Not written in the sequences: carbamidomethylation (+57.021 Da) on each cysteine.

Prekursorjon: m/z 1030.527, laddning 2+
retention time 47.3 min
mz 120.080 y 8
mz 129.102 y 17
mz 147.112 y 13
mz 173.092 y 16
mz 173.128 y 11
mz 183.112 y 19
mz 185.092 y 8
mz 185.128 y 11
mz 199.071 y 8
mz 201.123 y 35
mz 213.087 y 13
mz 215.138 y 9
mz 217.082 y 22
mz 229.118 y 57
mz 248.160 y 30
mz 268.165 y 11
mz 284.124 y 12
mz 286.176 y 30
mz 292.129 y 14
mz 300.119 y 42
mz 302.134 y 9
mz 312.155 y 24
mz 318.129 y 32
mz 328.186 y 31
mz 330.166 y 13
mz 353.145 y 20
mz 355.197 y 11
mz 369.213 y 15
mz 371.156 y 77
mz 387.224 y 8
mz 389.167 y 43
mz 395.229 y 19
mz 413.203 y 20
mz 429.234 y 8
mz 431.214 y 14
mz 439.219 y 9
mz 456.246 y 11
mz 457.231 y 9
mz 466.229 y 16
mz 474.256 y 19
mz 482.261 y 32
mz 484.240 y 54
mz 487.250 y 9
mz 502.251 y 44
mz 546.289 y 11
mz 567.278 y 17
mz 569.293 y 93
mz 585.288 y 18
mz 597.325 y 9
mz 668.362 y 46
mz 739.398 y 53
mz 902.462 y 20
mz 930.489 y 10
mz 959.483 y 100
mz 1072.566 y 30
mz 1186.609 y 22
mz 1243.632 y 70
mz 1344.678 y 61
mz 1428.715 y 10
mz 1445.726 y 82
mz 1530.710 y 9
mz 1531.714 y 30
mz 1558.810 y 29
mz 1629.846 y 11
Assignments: immonium F (120.08); y1-H2O (129.10); y1 (147.11); int. TA (173.09); a2 (173.13); b2-H2O (183.11); int. AL (185.13); int. SE-H2O (199.07); b2 (201.12); int. LT (215.14); int. SE (217.08); y2 (248.16); int. TAL-H2O (268.17); int. ETA-H2O (284.12); int. TAL (286.18); int. GYA (292.13); int. SET-H2O (300.12); int. ETA (302.13); b3-H2O (312.16); int. SET (318.13); b3 (330.17); int. TALT (387.22); int. SETA (389.17); y3 (395.23); b4-H2O (413.20); b4 (431.21); a5 (474.26); y4 (482.26); b5-H2O (484.24); b5 (502.25); y5 (569.29); b6-H2O (597.33); y6 (668.36); y7 (739.40); y8 (902.46); y9 (959.48); y10 (1072.57); y11 (1186.61); y12 (1243.63); y13 (1344.68); y14 (1445.73); y15 (1558.81); y16 (1629.85)
Interpretation: ISETALTTGNIGYAVSSFTK
Confidence: 0.99
PTMs: none; Formula: C91H146N22O32; Monoisotopic mass: 2059.0474 Da; Intensity explained: 76%; Bond coverage: 18 of 19; Measured neutral mass: 2059.039 Da
Probably co-isolated: VEVVTPEENMGDVIGDLNK [z=2] - b2 (229.12); b3 (328.19); y5 (546.29); y9 (930.49); y14 (1530.71)

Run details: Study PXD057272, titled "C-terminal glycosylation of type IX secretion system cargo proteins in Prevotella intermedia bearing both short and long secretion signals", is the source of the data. The sample material stems from Prevotella intermedia ATCC 25611 = DSM 20706. Sample details: strain: ATCC 25611; medium: brain-heart infusion and tryptic soy broth with hemin, vitamin K and cysteine; time: 24 h growth. Peptides were generated by digestion with trypsin. The mass spectrometer used for acquisition was Orbitrap Fusion Lumos.